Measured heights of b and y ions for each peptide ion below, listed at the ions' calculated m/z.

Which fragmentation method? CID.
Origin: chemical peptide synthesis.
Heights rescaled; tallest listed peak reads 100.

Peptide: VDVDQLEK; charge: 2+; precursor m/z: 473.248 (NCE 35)
    846.420 (23) <y_7>
    799.383 (9) <b_7>
    731.393 (100) <y_6>
    670.341 (4) <b_6>
    632.325 (41) <y_5>
    557.257 (1) <b_5>
    517.298 (7) <y_4>
    429.198 (4) <b_4>
    423.714 (1) <y_7++>
    389.239 (3) <y_3>
    366.200 (5) <y_6++>
    314.171 (9) <b_3>
    276.155 (4) <y_2>
    259.153 (1) <y_4++>
    215.103 (36) <b_2>
    147.113 (3) <y_1>

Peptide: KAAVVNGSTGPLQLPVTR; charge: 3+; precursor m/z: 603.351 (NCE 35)
    1336.758 (1) <b_14>
    1225.690 (1) <y_12>
    1223.674 (1) <b_13>
    1168.668 (1) <y_11>
    1095.616 (6) <b_12>
    1081.636 (1) <y_10>
    982.532 (1) <b_11>
    980.589 (5) <y_9>
    923.567 (11) <y_8>
    885.479 (20) <b_10>
    840.476 (24) <y_17++>
    828.457 (12) <b_9>
    826.515 (4) <y_7>
    817.467 (9) <b_17++>
    804.957 (3) <y_16++>
    769.438 (4) <y_15++>
    766.943 (13) <b_16++>
    727.410 (7) <b_8>
    717.409 (4) <b_15++>
    713.430 (40) <y_6>
    670.370 (12) <y_13++>
    668.883 (45) <b_14++>
    640.378 (6) <b_7>
    613.349 (5) <y_12++>
    612.341 (9) <b_13++>
    585.372 (86) <y_5>
    583.356 (22) <b_6>
    548.311 (28) <b_12++>
    541.322 (9) <y_10++>
    491.769 (4) <b_11++>
    490.798 (24) <y_9++>
    472.288 (100) <y_4>
    469.313 (11) <b_5>
    462.287 (40) <y_8++>
    443.243 (5) <b_10++>
    414.732 (2) <b_9++>
    375.235 (2) <y_3>
    370.245 (9) <b_4>
    357.219 (5) <y_6++>
    293.190 (4) <y_5++>
    292.182 (1) <b_6++>
    276.167 (3) <y_2>
    271.176 (1) <b_3>
    236.648 (6) <y_4++>
    235.160 (1) <b_5++>
    200.139 (1) <b_2>
    175.119 (2) <y_1>

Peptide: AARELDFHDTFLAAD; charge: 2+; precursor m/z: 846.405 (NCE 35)
    1487.728 (1) <b_13>
    1416.691 (1) <b_12>
    1393.627 (1) <y_12>
    1303.607 (4) <b_11>
    1264.584 (1) <y_11>
    1156.538 (2) <b_10>
    1151.500 (1) <y_10>
    1055.490 (8) <b_9>
    1036.473 (10) <y_9>
    940.464 (8) <b_8>
    889.405 (4) <y_8>
    803.405 (15) <b_7>
    779.886 (88) <b_14++>
    775.368 (4) <y_13++>
    752.346 (4) <y_7>
    744.367 (100) <b_13++>
    708.849 (63) <b_12++>
    697.317 (1) <y_12++>
    656.336 (20) <b_6>
    652.307 (26) <b_11++>
    637.319 (2) <y_6>
    578.773 (8) <b_10++>
    576.254 (1) <y_10++>
    541.309 (2) <b_5>
    536.271 (1) <y_5>
    528.249 (4) <b_9++>
    470.735 (1) <b_8++>
    445.206 (1) <y_8++>
    428.225 (1) <b_4>
    389.203 (2) <y_4>
    299.183 (1) <b_3>
    276.119 (1) <y_3>

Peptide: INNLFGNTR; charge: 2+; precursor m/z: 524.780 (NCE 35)
    935.469 (4) <y_8>
    874.442 (1) <b_8>
    821.426 (39) <y_7>
    773.394 (2) <b_7>
    707.383 (17) <y_6>
    659.351 (11) <b_6>
    602.330 (16) <b_5>
    594.299 (100) <y_5>
    468.238 (6) <y_8++>
    455.261 (40) <b_4>
    447.231 (43) <y_4>
    411.217 (4) <y_7++>
    390.210 (5) <y_3>
    354.195 (1) <y_6++>
    342.177 (22) <b_3>
    276.167 (6) <y_2>
    228.134 (19) <b_2>
    175.119 (1) <y_1>

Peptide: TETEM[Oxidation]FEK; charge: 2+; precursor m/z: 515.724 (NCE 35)
    929.392 (1) <y_7>
    884.334 (5) <b_7>
    800.349 (100) <y_6>
    755.292 (1) <b_6>
    699.302 (9) <y_5>
    608.223 (1) <b_5>
    570.259 (4) <y_4>
    465.200 (1) <y_7++>
    461.188 (1) <b_4>
    423.224 (4) <y_3>
    400.678 (3) <y_6++>
    350.155 (1) <y_5++>
    332.145 (3) <b_3>
    276.155 (2) <y_2>
    231.098 (28) <b_2>
    147.113 (1) <y_1>

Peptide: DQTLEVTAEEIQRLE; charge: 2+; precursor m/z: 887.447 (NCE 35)
    1626.833 (1) <b_14>
    1530.801 (1) <y_13>
    1513.749 (8) <b_13>
    1429.753 (1) <y_12>
    1357.648 (6) <b_12>
    1316.669 (6) <y_11>
    1229.590 (10) <b_11>
    1187.627 (8) <y_10>
    1116.505 (6) <b_10>
    1088.558 (16) <y_9>
    987.511 (14) <y_8>
    987.463 (14) <b_9>
    916.473 (10) <y_7>
    858.420 (5) <b_8>
    829.933 (8) <y_14++>
    813.920 (32) <b_14++>
    787.431 (12) <y_6>
    787.383 (12) <b_7>
    765.904 (1) <y_13++>
    757.378 (100) <b_13++>
    715.380 (1) <y_12++>
    686.336 (6) <b_6>
    658.388 (8) <y_5>
    594.317 (1) <y_10++>
    587.267 (4) <b_5>
    545.304 (10) <y_4>
    544.783 (1) <y_9++>
    494.259 (1) <y_8++>
    458.225 (1) <b_4>
    417.246 (11) <y_3>
    345.140 (1) <b_3>
    261.145 (1) <y_2>

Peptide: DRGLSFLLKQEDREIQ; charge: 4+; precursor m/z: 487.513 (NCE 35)
    1045.527 (1) <y_8>
    1030.604 (1) <b_9>
    917.432 (1) <y_7>
    916.505 (1) <y_15++>
    902.509 (2) <b_8>
    844.442 (1) <b_14++>
    838.454 (1) <y_14++>
    789.425 (9) <b_7>
    789.374 (9) <y_6>
    753.402 (3) <y_12++>
    709.886 (19) <y_11++>
    701.870 (5) <b_12++>
    676.341 (33) <b_6>
    660.331 (4) <y_5>
    644.356 (73) <b_11++>
    636.351 (55) <y_10++>
    611.339 (4) <y_15+++>
    579.835 (100) <b_10++>
    579.809 (100) <y_9++>
    563.297 (27) <b_14+++>
    559.305 (8) <y_14+++>
    545.304 (8) <y_4>
    540.298 (3) <y_13+++>
    529.273 (24) <b_5>
    523.267 (23) <y_8++>
    520.283 (7) <b_13+++>
    515.806 (7) <b_9++>
    502.603 (9) <y_12+++>
    473.593 (73) <y_11+++>
    468.249 (27) <b_12+++>
    459.220 (30) <y_7++>
    442.241 (20) <b_4>
    429.907 (11) <b_11+++>
    424.570 (39) <y_10+++>
    395.216 (29) <b_7++>
    395.190 (29) <y_6++>
    389.203 (2) <y_3>
    386.893 (15) <b_10+++>
    386.875 (15) <y_9+++>
    349.181 (2) <y_8+++>
    344.206 (2) <b_9+++>
    329.157 (2) <b_3>
    273.156 (2) <y_4++>
    272.135 (3) <b_2>
    265.140 (5) <b_5++>
    260.160 (5) <y_2>
    221.624 (1) <b_4++>
    165.082 (1) <b_3++>
    147.076 (10) <y_1>

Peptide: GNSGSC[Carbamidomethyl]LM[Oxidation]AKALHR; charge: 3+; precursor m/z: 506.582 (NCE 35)
    1206.561 (1) <b_12>
    1115.581 (1) <y_9>
    955.551 (1) <y_8>
    894.344 (1) <b_9>
    842.466 (1) <y_7>
    823.307 (1) <b_8>
    695.431 (19) <y_6>
    676.272 (3) <b_7>
    673.837 (98) <y_12++>
    672.313 (3) <b_13++>
    630.321 (100) <y_11++>
    624.394 (5) <y_5>
    601.810 (37) <y_10++>
    563.188 (1) <b_6>
    547.242 (1) <b_11++>
    478.279 (17) <y_8++>
    425.262 (4) <y_3>
    421.737 (9) <y_7++>
    403.157 (2) <b_5>
    348.219 (3) <y_6++>
    316.125 (1) <b_4>
    312.701 (3) <y_5++>
    312.178 (3) <y_2>
    259.104 (5) <b_3>
    248.653 (1) <y_4++>
    213.135 (1) <y_3++>
    175.119 (3) <y_1>
    172.072 (8) <b_2>
    156.593 (1) <y_2++>

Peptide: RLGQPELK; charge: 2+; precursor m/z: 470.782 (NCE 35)
    794.452 (32) <b_7>
    784.456 (2) <y_7>
    681.368 (100) <b_6>
    671.372 (2) <y_6>
    614.351 (1) <y_5>
    552.325 (2) <b_5>
    486.292 (8) <y_4>
    455.272 (27) <b_4>
    397.730 (2) <b_7++>
    392.732 (1) <y_7++>
    389.239 (1) <y_3>
    341.188 (3) <b_6++>
    336.190 (1) <y_6++>
    327.214 (3) <b_3>
    307.679 (1) <y_5++>
    276.666 (1) <b_5++>
    270.192 (1) <b_2>
    260.197 (35) <y_2>
    228.140 (1) <b_4++>
    147.113 (6) <y_1>

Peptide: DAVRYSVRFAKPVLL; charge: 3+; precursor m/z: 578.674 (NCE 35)
    1390.759 (1) <b_12>
    1293.706 (1) <b_11>
    1292.772 (1) <y_11>
    1165.611 (1) <b_10>
    1094.574 (1) <b_9>
    1042.677 (1) <y_9>
    947.506 (1) <b_8>
    943.609 (1) <y_8>
    809.993 (1) <y_14++>
    801.959 (17) <b_14++>
    791.405 (1) <b_7>
    787.508 (4) <y_7>
    774.475 (1) <y_13++>
    745.417 (100) <b_13++>
    695.883 (5) <b_12++>
    692.336 (1) <b_6>
    647.357 (38) <b_11++>
    646.890 (6) <y_11++>
    640.439 (1) <y_6>
    605.304 (1) <b_5>
    583.309 (12) <b_10++>
    569.402 (5) <y_5>
    565.358 (1) <y_10++>
    547.791 (5) <b_9++>
    521.842 (2) <y_9++>
    474.257 (6) <b_8++>
    472.308 (1) <y_8++>
    442.241 (2) <b_4>
    441.307 (3) <y_4>
    396.206 (1) <b_7++>
    394.257 (1) <y_7++>
    346.672 (1) <b_6++>
    344.254 (1) <y_3>
    303.156 (1) <b_5++>
    286.140 (1) <b_3>
    285.205 (1) <y_5++>
    245.186 (10) <y_2>
    187.071 (1) <b_2>